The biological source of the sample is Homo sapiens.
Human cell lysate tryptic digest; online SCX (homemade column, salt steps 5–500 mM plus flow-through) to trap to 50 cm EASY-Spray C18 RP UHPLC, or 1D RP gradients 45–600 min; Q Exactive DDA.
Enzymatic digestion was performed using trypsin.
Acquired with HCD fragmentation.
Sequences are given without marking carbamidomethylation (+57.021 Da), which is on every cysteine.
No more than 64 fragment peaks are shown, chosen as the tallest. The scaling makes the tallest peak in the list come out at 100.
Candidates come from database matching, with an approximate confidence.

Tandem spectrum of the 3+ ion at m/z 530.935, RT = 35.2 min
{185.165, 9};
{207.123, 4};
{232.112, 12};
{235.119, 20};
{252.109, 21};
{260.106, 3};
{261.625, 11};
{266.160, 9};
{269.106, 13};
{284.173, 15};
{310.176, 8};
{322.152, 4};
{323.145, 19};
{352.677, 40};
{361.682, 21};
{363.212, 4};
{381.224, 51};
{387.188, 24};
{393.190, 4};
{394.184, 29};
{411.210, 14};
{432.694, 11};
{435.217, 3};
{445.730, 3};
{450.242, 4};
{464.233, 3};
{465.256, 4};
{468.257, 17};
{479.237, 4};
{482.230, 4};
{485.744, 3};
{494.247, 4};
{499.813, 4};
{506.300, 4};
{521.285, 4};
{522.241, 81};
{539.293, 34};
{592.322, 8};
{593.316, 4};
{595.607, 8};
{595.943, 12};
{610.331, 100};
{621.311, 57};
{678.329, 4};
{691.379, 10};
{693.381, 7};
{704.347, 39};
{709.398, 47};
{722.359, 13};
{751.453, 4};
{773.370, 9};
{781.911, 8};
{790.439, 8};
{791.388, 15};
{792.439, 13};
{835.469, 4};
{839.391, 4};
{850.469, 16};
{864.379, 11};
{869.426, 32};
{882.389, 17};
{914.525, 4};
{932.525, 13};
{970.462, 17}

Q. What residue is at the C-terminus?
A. It is lysine (K).

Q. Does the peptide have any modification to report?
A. Yes. On the peptide: carbamylation on the N-terminus.

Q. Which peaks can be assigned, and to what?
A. 284.173 is y2, 381.224 is y3, 468.257 is y4, 539.293 is y5, 610.331 is y6, 709.398 is y7, 869.426 is y8, 435.217 is y8(2+), 485.744 is y9(2+), 252.109 is b2, 323.145 is b3, 394.184 is b4, 522.241 is b5, 261.625 is b5(2+), 621.311 is b6, 722.359 is b7, 361.682 is b7(2+), 882.389 is b8, 266.160 is y2-H2O, 363.212 is y3-H2O, 450.242 is y4-H2O, 521.285 is y5-H2O, 592.322 is y6-H2O, 704.347 is b7-H2O, 352.677 is b7-H2O(2+), 864.379 is b8-H2O, 432.694 is b8-H2O(2+), 482.230 is b9-H2O(2+), 494.247 is a5, 593.316 is a6, 207.123 is internal PH-CO, 232.112 is internal CV-CO, 235.119 is internal PH, 260.106 is internal CV, 322.152 is internal SPH, 393.190 is internal ASPH

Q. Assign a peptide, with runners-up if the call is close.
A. [Carbamyl]-AHAAQVTCVAASPHK
Probability correct: 99%